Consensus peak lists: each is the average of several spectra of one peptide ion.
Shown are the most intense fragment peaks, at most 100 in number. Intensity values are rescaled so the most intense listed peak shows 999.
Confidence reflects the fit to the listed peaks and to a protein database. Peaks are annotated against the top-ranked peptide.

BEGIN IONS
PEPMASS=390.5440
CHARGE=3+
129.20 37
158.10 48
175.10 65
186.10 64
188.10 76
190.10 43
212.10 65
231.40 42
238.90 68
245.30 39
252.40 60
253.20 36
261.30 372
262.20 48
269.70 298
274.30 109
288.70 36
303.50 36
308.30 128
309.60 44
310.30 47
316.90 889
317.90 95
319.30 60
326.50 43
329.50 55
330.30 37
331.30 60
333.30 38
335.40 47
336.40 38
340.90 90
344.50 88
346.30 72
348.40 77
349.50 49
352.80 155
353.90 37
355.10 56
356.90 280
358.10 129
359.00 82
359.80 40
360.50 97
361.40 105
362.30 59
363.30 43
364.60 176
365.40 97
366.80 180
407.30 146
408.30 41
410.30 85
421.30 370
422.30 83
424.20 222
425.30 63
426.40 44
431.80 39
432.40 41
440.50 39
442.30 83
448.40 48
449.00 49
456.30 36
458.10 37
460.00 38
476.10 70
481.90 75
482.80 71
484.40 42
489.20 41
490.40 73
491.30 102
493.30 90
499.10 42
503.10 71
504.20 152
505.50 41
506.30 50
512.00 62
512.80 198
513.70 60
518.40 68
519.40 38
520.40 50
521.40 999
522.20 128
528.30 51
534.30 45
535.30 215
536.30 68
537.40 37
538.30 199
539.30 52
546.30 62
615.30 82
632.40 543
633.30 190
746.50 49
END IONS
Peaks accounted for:
m/z 175.10: y(1)
m/z 186.10: b(2)
m/z 269.70: b(5) 2+
m/z 274.30: y(2)
m/z 316.90: y(5) 2+
m/z 421.30: y(3)
m/z 422.30: y(3) M+1
m/z 424.20: b(4)
m/z 425.30: b(4) M+1
m/z 442.30: y(7) 2+
m/z 521.40: y(9) 2+
m/z 535.30: y(4)
m/z 536.30: y(4) M+1
m/z 538.30: b(5)
m/z 539.30: b(5) M+1
m/z 632.40: y(5)
m/z 633.30: y(5) M+1
m/z 746.50: y(6)
Sequence: KGTHNPNFVR, confident
Calculated monoisotopic mass: 1168.6101 Da; Share of listed intensity explained: 43%; Backbone bonds with an ion: 9 of 9; Protein: N-acetylglucosamine-6-phosphate deacetylase (nagA, P0AF18)

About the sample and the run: The biological material was derived from Escherichia coli. MS/MS fragmentation: CID. Fragments were measured at unit resolution, so match them within 0.5 m/z.